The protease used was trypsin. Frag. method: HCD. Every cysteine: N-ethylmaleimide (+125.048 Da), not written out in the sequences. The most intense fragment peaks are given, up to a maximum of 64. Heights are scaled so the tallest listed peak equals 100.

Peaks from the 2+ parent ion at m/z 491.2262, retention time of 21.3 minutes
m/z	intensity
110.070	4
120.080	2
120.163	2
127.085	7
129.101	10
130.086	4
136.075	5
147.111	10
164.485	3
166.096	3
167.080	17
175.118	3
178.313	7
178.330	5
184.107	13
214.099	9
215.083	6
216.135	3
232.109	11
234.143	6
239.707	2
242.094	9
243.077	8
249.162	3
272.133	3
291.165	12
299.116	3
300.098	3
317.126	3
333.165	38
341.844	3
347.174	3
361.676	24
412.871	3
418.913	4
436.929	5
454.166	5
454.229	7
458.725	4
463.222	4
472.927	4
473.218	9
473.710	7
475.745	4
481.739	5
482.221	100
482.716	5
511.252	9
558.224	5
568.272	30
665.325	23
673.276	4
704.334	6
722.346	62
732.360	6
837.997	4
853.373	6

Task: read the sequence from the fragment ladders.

The precursor, m/z 491.2262 with charge state 2+, has neutral mass 980.438 Da.

For the y series, read from the C-terminus and start from water plus a proton (19.018):
y1 147.111: +128.093 = K
y2 234.143: +87.032 = S
y3 291.165: +57.022 = G
y4 454.229: +163.064 = Y
y5 511.252: +57.023 = G
y6 568.272: +57.020 = G
y7 665.325: +97.053 = P
y8 722.346: +57.021 = G
y9 853.373: +131.027 = M
From the last y ion to the intact peptide (MH+): 128.07 = Q

Match: QMGPGGYGSK, calculated mass 980.439 Da.

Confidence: confident, 99%
Fragment matches: 147.11: y1, 234.14: y2, 291.17: y3, 454.23: y4, 511.25: y5, 568.27: y6, 665.33: y7, 333.17: y7++, 722.35: y8, 361.68: y8++, 853.37: y9, 317.13: b3, 129.10: y1-H2O, 130.09: y1-NH3, 216.14: y2-H2O, 704.33: y8-H2O, 242.09: b2-H2O, 243.08: b2-NH3, 299.12: b3-H2O, 300.10: b3-NH3, 673.28: b7-H2O, 232.11: a2, 482.22: p-H2O++, 482.72: p-NH3++, 136.08: immonium Y